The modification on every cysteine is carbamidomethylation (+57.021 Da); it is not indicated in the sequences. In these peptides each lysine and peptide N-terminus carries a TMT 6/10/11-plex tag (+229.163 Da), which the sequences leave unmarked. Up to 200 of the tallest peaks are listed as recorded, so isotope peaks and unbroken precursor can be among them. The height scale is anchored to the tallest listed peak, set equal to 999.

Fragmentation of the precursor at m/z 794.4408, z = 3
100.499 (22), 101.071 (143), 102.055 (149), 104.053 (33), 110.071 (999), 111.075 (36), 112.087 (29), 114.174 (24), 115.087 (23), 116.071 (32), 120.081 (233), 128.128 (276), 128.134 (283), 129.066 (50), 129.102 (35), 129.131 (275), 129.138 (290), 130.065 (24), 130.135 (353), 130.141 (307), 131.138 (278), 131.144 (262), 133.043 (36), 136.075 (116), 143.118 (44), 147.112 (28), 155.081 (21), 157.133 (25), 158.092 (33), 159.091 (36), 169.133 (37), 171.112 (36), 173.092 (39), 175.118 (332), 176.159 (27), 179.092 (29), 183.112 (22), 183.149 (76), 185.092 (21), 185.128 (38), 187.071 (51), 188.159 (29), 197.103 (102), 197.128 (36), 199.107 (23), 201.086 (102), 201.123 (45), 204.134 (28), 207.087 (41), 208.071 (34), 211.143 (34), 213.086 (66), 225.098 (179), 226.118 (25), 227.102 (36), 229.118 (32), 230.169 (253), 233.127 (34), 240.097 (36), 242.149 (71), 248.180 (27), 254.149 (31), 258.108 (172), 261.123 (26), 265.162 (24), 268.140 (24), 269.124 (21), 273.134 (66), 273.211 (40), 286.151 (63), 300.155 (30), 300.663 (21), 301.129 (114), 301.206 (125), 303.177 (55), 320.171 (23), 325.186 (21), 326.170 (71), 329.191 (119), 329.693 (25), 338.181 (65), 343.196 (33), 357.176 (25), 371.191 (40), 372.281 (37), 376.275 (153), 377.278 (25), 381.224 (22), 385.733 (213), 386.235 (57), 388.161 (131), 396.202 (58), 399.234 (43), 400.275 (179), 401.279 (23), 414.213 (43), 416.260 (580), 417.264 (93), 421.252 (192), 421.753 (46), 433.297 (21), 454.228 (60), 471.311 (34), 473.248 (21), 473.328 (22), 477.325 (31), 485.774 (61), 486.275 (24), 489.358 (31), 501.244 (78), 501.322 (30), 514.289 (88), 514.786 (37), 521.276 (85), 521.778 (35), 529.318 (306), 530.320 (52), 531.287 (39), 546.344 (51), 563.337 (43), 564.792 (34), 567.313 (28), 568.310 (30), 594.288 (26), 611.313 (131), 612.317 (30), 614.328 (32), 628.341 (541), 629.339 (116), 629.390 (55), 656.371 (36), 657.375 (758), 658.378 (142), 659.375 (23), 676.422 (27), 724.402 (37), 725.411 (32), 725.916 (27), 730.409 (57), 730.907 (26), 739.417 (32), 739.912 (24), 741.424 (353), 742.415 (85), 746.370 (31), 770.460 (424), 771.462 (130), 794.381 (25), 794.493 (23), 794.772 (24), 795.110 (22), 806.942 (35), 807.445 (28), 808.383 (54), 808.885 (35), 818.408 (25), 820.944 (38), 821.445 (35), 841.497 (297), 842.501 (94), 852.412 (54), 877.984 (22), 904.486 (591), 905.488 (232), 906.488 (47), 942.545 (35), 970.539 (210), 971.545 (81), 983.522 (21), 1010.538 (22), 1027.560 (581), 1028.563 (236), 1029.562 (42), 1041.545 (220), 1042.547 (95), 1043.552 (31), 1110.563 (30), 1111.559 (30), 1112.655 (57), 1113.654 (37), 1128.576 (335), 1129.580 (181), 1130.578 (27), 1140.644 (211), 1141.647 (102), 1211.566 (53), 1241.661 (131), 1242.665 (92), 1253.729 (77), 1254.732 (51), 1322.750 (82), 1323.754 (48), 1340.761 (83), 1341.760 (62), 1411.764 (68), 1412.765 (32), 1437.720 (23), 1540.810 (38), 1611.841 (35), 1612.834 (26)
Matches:
- AVEQLAEGLLSHYLPDLQR (99%)
Modifications: only the fixed ones
Precursor mass error: +2.2 ppm
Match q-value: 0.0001
Source protein: Biogenesis of lysosome-related organelles complex 1 subunit 6 (BLOC1S6, Q9UL45)
Taxon: Homo sapiens
Observed mass: 2380.301 Da
Stretches of unproven order: none
Ions assigned: y1 = 175.118, y2 = 303.177, y3 = 416.260, y4 = 531.287, y5 = 628.341, y6 = 741.424, y7 = 904.486, y8 = 1041.545, y8 2+ = 521.276, y9 = 1128.576, y9 2+ = 564.792, y10 = 1241.661, y12 = 1411.764, y13 = 1540.810, y14 = 1611.841, b1 = 301.206, b2 = 400.275, b3 = 529.318, b4 = 657.375, b5 = 770.460, b6 = 841.497, b7 = 970.539, b8 = 1027.560, b9 = 1140.644, b10 = 1253.729, b11 = 1340.761, b12 2+ = 739.417, b13 2+ = 820.944, b16 2+ = 983.522, y1-NH3 = 158.092, y2-NH3 = 286.151, y3-NH3 = 399.234, y5-NH3 = 611.313, y6-NH3 = 724.402, y9-H2O = 1110.563, b8-NH3 = 1010.538, b11-H2O = 1322.750, b12-H2O 2+ = 730.409, a1 = 273.211, a2 = 372.281, a3 = 501.322, a7 = 942.545, a9 = 1112.655, GL-CO internal = 143.118, LA-CO internal = 157.133, GL internal = 171.112, AE-CO internal = 173.092, LS-H2O internal = 183.112, LP-CO internal = 183.149, PD-CO internal = 185.092, LA internal = 185.128, EG internal = 187.071, SH-CO internal = 197.103, AE internal = 201.086, LS internal = 201.123, SH-H2O internal = 207.087, LP internal = 211.143, PD internal = 213.086, SH internal = 225.098, VE internal = 229.118, EQ-H2O internal = 240.097, QL internal = 242.149, EQ internal = 258.108, HY-CO internal = 273.134, EGL internal = 300.155, HY internal = 301.129, LSH-H2O internal = 320.171, LPD internal = 326.170, LSH internal = 338.181, VEQ internal = 357.176, EQL internal = 371.191, SHY internal = 388.161, HYL internal = 414.213, PDLQ internal = 454.228, LSHY internal = 501.244, Q immonium = 101.071, E immonium = 102.055, H immonium = 110.071, R-NH3 immonium = 112.087, Y immonium = 136.075, tag ion = 230.169, reporter ion = 128.128, reporter ion = 128.134, reporter ion = 129.131, reporter ion = 129.138, reporter ion = 130.135, reporter ion = 130.141, reporter ion = 131.138, reporter ion = 131.144, H immonium 13C = 111.075, b2 13C = 401.279, y3 13C = 417.264, y8 2+ 13C = 521.778, b3 13C = 530.320, y5-NH3 13C = 612.317, y5 13C = 629.339, b4 13C = 658.378, y6-NH3 13C = 725.411, b12-H2O 2+ 13C = 730.907, b12 2+ 13C = 739.912, b5 13C = 771.462, b13 2+ 13C = 821.445, b6 13C = 842.501, y7 13C = 905.488, y7 13C2 = 906.488, b7 13C = 971.545, b8 13C = 1028.563, b8 13C2 = 1029.562, y8 13C = 1042.547, y8 13C2 = 1043.552, y9-H2O 13C = 1111.559, a9 13C = 1113.654, y9 13C = 1129.580, y9 13C2 = 1130.578, b9 13C = 1141.647, y10 13C = 1242.665, b10 13C = 1254.732, b11-H2O 13C = 1323.754, b11 13C = 1341.760, y12 13C = 1412.765, y14 13C = 1612.834

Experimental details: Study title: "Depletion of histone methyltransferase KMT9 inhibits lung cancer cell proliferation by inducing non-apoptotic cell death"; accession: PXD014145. organism=Homo sapiens. Proteins were proteolysed with trypsin. The peptide ions were fragmented by HCD; the mass spectrometer was Q Exactive.